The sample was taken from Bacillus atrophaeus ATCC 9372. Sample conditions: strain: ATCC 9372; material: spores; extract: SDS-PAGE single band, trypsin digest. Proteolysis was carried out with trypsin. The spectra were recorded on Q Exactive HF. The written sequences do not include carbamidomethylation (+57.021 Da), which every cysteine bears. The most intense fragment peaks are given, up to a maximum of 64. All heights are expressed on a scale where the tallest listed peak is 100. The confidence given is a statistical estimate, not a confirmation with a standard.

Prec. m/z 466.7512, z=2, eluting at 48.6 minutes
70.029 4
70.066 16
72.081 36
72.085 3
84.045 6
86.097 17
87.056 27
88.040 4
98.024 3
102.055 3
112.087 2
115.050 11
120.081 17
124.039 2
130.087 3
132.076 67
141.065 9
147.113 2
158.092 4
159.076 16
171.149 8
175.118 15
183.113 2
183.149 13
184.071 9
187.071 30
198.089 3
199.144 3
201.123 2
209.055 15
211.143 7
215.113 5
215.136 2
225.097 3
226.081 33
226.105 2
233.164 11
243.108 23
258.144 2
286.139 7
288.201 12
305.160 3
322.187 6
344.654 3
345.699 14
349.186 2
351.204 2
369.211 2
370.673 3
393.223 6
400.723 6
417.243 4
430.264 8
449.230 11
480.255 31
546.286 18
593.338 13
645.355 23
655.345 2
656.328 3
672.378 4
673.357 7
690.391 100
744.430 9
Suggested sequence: NQPISAFR (0.99)
Mods: none
Molecular formula: C41H65N13O12
Precursor mass error: +0.3 ppm
Share of listed intensity explained: 54%
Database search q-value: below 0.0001
Protein: C1q domain-containing protein (BATR1942_15130, A0ABM5M1M3)
Protein positions: 45-52
Protein's organism: Bacillus atrophaeus
Measured neutral mass: 931.488 Da
Order taken from the database: N1-Q2
Assigned peaks:
70.029 4 ?
70.066 16 immonium P
72.081 36 ?
72.085 3 ?
84.045 6 immonium Q-NH3
86.097 17 immonium L/I
87.056 27 a1
88.040 4 ?
98.024 3 ?
102.055 3 ?
112.087 2 immonium R-NH3
115.050 11 ?
120.081 17 immonium F
124.039 2 ?
130.087 3 ?
132.076 67 ?
141.065 9 internal-SA-H2O
147.113 2 ?
158.092 4 y1-NH3
159.076 16 internal-SA
171.149 8 ?
175.118 15 y1
183.113 2 internal-IS-H2O
183.149 13 internal-PI-CO
184.071 9 ?
187.071 30 ?
198.089 3 ?
199.144 3 ?
201.123 2 internal-IS
209.055 15 ?
211.143 7 internal-PI
215.113 5 a2
215.136 2 ?
225.097 3 b2-H2O
226.081 33 b2-NH3
226.105 2 ?
233.164 11 ?
243.108 23 b2
258.144 2 ?
286.139 7 ?
288.201 12 ?
305.160 3 y2-NH3
322.187 6 y2
344.654 3 ?
345.699 14 y6++
349.186 2 ?
351.204 2 ?
369.211 2 internal-PISA
370.673 3 ?
393.223 6 y3
400.723 6 y7-H2O++
417.243 4 ?
430.264 8 ?
449.230 11 ?
480.255 31 y4
546.286 18 ?
593.338 13 y5
645.355 23 ?
655.345 2 ?
656.328 3 ?
672.378 4 y6-H2O
673.357 7 ?
690.391 100 y6
744.430 9 ?
Another precursor seems to contribute: GEVVEELR [z=2] - 187.071 b2; 286.139 b3; 288.201 y2; 417.243 y3; 546.286 y4; 645.355 y5